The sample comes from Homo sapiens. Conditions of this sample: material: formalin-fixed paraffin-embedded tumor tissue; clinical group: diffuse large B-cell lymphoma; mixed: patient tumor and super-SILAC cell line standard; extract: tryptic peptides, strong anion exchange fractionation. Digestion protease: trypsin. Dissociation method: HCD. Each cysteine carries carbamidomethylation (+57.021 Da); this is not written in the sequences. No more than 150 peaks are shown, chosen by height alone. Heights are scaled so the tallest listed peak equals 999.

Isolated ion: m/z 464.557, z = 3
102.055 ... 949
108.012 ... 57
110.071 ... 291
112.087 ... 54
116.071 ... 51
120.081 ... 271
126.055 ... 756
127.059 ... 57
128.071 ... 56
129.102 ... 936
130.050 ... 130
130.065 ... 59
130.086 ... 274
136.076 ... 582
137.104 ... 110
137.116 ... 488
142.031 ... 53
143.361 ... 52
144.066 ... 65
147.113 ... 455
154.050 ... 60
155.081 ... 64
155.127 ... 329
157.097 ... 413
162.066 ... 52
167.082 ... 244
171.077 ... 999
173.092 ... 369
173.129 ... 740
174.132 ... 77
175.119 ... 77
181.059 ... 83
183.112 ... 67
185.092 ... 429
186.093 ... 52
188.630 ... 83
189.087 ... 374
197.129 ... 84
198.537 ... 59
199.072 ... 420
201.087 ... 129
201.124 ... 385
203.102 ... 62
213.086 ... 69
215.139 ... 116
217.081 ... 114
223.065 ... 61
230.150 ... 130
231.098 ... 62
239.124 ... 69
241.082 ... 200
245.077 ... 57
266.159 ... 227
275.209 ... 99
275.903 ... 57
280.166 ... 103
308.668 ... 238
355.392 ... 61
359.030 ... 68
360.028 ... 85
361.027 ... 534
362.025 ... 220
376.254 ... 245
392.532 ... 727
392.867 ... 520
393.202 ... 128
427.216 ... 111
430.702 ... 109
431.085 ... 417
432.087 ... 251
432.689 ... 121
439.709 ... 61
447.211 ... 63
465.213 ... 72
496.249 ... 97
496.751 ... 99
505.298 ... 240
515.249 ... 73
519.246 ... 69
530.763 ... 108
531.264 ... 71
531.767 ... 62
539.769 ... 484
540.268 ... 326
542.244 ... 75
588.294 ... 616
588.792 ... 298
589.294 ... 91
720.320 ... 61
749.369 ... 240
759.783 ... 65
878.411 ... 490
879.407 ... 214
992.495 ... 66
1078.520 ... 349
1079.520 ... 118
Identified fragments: 102.055 is a1+; 129.102 is y1-H2O+; 392.532 is y10+++; 588.294 is y10++; 392.867 is y10+++ 13C; 878.411 is y7+; 539.769 is y9++; 147.113 is y1+; 199.072 is b2-H2O+; 189.087 is a2+; 1078.520 is y9+; 540.268 is y9++ 13C; 588.792 is y10++ 13C; 130.086 is y1-NH3+; 376.254 is y3+; 505.298 is y4+; 749.369 is y6+; 308.668 is y5-H2O++; 879.407 is y7+ 13C; 393.202 is y10+++ 13C2; 1079.520 is y9+ 13C; 217.081 is b2+; 427.216 is int(PSLE); 430.702 is y7-H2O++; 530.763 is y9-H2O++; 496.751 is y8++ 13C; 275.209 is y2+; 496.249 is y8++; 589.294 is y10++ 13C2; 188.630 is y3++; 542.244 is int(PSLED); 531.264 is y9-H2O++ 13C; 531.767 is y9-H2O++ 13C2; 439.709 is y7++
Proposed sequence: ESPSLEDEETKK - 99%
PTMs: none
Protein match: Remodeling and spacing factor 1 (RSF1, Q96T23)
Organism: Homo sapiens
Observed mass: 1390.649 Da
Residues whose order the peaks leave open: E1-S2, D7-E8